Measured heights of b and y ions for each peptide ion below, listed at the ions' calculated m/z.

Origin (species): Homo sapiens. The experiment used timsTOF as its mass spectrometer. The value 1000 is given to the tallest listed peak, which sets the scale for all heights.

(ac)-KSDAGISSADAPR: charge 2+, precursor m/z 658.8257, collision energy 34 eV
mz 373.172 abund 880 b3
mz 501.230 abund 453 b5
mz 529.273 abund 560 y5
mz 614.314 abund 600 b6
mz 616.305 abund 347 y6
mz 701.346 abund 500 b7
mz 703.337 abund 1000 y7
mz 788.378 abund 393 b8
mz 816.421 abund 653 y8
mz 859.416 abund 373 b9
mz 944.480 abund 373 y10
mz 974.443 abund 327 b10
mz 1059.506 abund 240 y11
mz 1142.532 abund 453 b12

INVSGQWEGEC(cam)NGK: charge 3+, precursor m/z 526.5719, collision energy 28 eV
mz 478.208 abund 592 y4
mz 490.201 abund 415 y8^2
mz 599.315 abund 1000 b6
mz 664.272 abund 208 y6
mz 732.812 abund 831 y13^2
mz 793.315 abund 862 y7

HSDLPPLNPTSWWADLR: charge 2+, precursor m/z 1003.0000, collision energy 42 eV
mz 288.203 abund 778 y2
mz 340.125 abund 922 b3
mz 453.209 abund 956 b4
mz 550.262 abund 567 b5
mz 647.315 abund 311 b6
mz 660.346 abund 878 y5
mz 760.399 abund 1000 b7
mz 874.442 abund 800 b8
mz 1131.558 abund 622 y9
mz 1159.574 abund 500 b11
mz 1358.685 abund 911 y11
mz 1455.738 abund 367 y12
mz 1552.791 abund 367 y13

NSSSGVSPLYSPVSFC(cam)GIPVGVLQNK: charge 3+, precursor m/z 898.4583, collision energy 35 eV
mz 427.758 abund 679 y8^2
mz 433.168 abund 839 b5
mz 502.298 abund 438 y4
mz 532.236 abund 1000 b6
mz 619.268 abund 474 b7
mz 658.388 abund 562 y6
mz 666.361 abund 562 y12^2
mz 807.937 abund 547 y15^2
mz 829.405 abund 431 b9
mz 851.453 abund 723 y16^2
mz 854.509 abund 759 y8
mz 932.985 abund 854 y17^2
mz 992.468 abund 606 b10
mz 1024.615 abund 285 y10
mz 1079.500 abund 591 b11
mz 1081.569 abund 781 y20^2
mz 1159.614 abund 423 y22^2
mz 1203.130 abund 752 y23^2
mz 1275.622 abund 299 b13
mz 1290.162 abund 197 y25^2
mz 1418.746 abund 314 y13
mz 1509.722 abund 197 b15

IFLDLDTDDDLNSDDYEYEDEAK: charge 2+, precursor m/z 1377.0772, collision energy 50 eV
mz 374.244 abund 415 b3
mz 462.219 abund 408 y4
mz 489.271 abund 461 b4
mz 591.262 abund 662 y5
mz 602.355 abund 454 b5
mz 717.382 abund 539 b6
mz 754.325 abund 600 y6
mz 818.429 abund 438 b7
mz 883.368 abund 646 y7
mz 1048.483 abund 1000 b9
mz 1163.510 abund 415 b10
mz 1276.485 abund 600 y10
mz 1477.560 abund 516 y12

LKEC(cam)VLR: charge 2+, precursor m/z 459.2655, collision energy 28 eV
mz 242.186 abund 169 b2
mz 288.203 abund 173 y2
mz 371.229 abund 103 b3
mz 387.271 abund 128 y3
mz 531.260 abund 96 b4
mz 547.302 abund 239 y4
mz 630.328 abund 161 b5
mz 676.345 abund 1000 y5
mz 743.412 abund 80 b6
mz 804.440 abund 161 y6

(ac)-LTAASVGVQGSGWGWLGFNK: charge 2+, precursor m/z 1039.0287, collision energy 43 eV
mz 399.224 abund 757 b4
mz 465.246 abund 1000 y4
mz 486.256 abund 559 b5
mz 578.330 abund 396 y5
mz 585.324 abund 946 b6
mz 642.346 abund 351 b7
mz 741.414 abund 469 b8
mz 764.409 abund 532 y6
mz 821.430 abund 829 y7
mz 869.473 abund 478 b9
mz 926.494 abund 360 b10
mz 1007.510 abund 450 y8
mz 1064.531 abund 378 y9
mz 1151.563 abund 369 y10
mz 1208.585 abund 811 y11
mz 1336.643 abund 532 y12
mz 1435.712 abund 406 y13
mz 1492.733 abund 432 y14
mz 1499.728 abund 423 b15
mz 1591.802 abund 297 y15

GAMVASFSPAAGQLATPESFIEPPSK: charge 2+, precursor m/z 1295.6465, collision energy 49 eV
mz 428.250 abund 827 y4
mz 430.212 abund 949 b5
mz 557.293 abund 847 y5
mz 664.312 abund 786 b7
mz 670.377 abund 398 y6
mz 751.344 abund 418 b8
mz 919.434 abund 500 b10
mz 1047.493 abund 571 b12
mz 1130.573 abund 510 y10
mz 1175.551 abund 500 b13
mz 1288.635 abund 479 b14
mz 1415.742 abund 571 y13
mz 1460.720 abund 1000 b16